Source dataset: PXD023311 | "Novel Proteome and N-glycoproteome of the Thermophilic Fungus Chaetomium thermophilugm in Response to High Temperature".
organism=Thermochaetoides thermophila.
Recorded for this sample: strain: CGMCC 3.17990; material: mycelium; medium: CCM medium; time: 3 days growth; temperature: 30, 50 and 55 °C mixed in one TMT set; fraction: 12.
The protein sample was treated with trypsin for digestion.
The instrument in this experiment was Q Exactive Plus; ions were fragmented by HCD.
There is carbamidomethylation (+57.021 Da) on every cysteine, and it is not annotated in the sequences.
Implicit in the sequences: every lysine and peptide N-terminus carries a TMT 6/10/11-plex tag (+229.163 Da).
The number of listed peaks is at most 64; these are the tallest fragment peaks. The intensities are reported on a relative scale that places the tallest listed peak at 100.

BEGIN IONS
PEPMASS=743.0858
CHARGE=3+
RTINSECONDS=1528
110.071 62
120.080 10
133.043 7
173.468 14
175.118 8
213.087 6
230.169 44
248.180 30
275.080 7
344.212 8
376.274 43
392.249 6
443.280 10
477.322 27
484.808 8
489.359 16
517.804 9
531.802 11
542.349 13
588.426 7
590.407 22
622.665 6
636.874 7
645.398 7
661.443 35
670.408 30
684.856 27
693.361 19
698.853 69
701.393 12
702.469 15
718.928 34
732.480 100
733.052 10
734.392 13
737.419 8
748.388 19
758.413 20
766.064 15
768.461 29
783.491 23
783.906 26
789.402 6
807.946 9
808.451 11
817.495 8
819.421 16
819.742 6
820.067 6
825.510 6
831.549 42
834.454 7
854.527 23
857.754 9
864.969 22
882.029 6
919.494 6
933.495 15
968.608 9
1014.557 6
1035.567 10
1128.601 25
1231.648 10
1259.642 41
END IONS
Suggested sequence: NVVQIACGGMHVAALTK
Confidence: secure
Lower-ranked matches: none close
Formula: C91[13C]8H169N25[15N]2O26S2
Theoretical neutral mass: 2226.2383 Da
Matched intensity: 61%
Bond coverage: 15 of 16
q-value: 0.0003
Source protein: Putative regulator of chromosome condensation protein (CTHT_0044600, G0S954)
Residues: 233-249
Taxon: Chaetomium thermophilum
Measured neutral mass: 2226.236 Da
Residues the ladder does not order: none
Peak labels:
110.07 → imm. H
133.04 → imm. C(cam)
230.17 → whole tag
275.08 → int CGG
344.21 → b1+
376.27 → y1+
443.28 → b2+
477.32 → y2+
484.81 → y7++
542.35 → b3+
590.41 → y3+
661.44 → y4+
670.41 → b4+
698.85 → b11++
732.48 → y5+
748.39 → b12++
783.49 → b5+
783.91 → b13++
819.42 → b14++
831.55 → y6+
834.45 → y14-H2O++
854.53 → b6+
968.61 → y7+
1014.56 → b7+
1128.60 → b9+
1231.65 → a10+
1259.64 → b10+